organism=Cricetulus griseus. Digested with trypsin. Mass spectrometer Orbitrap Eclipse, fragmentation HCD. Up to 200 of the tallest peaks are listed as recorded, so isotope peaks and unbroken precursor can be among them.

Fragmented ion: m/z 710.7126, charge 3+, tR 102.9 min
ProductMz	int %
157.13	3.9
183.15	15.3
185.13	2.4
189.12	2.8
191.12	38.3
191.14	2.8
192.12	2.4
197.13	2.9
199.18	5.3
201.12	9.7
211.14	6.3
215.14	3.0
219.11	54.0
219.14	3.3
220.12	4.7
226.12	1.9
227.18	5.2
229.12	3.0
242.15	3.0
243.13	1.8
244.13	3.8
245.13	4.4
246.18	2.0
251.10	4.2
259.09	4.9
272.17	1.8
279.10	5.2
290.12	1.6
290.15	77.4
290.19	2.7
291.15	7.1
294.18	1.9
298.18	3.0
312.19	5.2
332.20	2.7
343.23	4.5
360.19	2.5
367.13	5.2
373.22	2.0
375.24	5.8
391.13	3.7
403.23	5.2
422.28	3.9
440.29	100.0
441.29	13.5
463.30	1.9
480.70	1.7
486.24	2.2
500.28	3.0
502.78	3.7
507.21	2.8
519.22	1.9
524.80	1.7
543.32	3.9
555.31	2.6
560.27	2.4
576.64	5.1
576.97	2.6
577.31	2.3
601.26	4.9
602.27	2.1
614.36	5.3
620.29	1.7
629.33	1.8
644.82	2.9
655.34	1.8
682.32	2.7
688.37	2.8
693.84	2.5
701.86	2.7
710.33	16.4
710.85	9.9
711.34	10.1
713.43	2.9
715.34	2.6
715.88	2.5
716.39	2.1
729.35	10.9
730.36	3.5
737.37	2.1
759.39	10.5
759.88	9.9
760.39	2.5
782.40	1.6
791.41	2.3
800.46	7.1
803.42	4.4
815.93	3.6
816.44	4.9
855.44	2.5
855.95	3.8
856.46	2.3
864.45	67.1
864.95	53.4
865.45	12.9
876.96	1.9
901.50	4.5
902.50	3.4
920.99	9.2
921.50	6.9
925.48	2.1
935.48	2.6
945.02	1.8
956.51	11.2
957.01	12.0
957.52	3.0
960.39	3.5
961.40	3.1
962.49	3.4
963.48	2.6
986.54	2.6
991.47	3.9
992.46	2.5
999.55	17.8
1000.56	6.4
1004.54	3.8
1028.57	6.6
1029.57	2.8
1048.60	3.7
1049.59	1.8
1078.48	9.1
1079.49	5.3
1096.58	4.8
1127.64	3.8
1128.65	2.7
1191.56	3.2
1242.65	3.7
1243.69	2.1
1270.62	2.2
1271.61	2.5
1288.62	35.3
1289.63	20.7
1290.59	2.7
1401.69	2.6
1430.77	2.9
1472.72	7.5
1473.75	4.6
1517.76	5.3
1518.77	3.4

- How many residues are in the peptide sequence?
  Residue count: 20.

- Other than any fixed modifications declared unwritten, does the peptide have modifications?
  No, none to report.

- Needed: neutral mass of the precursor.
  Subtract 1.00728 from the m/z and multiply the result by 3: 2129.116 Da.

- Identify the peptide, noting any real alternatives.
  1. AFALPISGMDKPVFTDPPVK | confident, 99%

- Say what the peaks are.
  internal AL-CO at 157.13, internal LP-CO at 183.15, internal AL at 185.13, a2 at 191.12, a2+i at 192.12, internal PV at 197.13, internal IS at 201.12, internal LP at 211.14, b2 at 219.11, b2+i at 220.12, internal DK at 244.13, y2 at 246.18, b3 at 290.15, b3+i at 291.15, internal PPV at 294.18, internal PIS at 298.18, internal FAL at 332.20, y3 at 343.23, a4 at 375.24, internal SGMD at 391.13, b4 at 403.23, y4-H2O at 422.28, y4 at 440.29, y4+i at 441.29, internal PISGM at 486.24, b5 at 500.28, y5 at 555.31, internal PVFTD at 560.27, internal PISGMD at 601.26, internal PISGMD+i at 602.27, y13^2 at 715.88, y14^2 at 759.39, y14^2+i at 759.88, y14^2+2i at 760.39, y7 at 803.42, y15^2 at 815.93, y16-H2O^2 at 855.44, y16^2 at 864.45, y16^2+i at 864.95, y16^2+2i at 865.45, y17^2 at 920.99, y17^2+i at 921.50, y18^2 at 956.51, y18^2+i at 957.01, y18^2+2i at 957.52, y9 at 999.55, y9+i at 1000.56, y10 at 1127.64, y14 at 1517.76, y14+i at 1518.77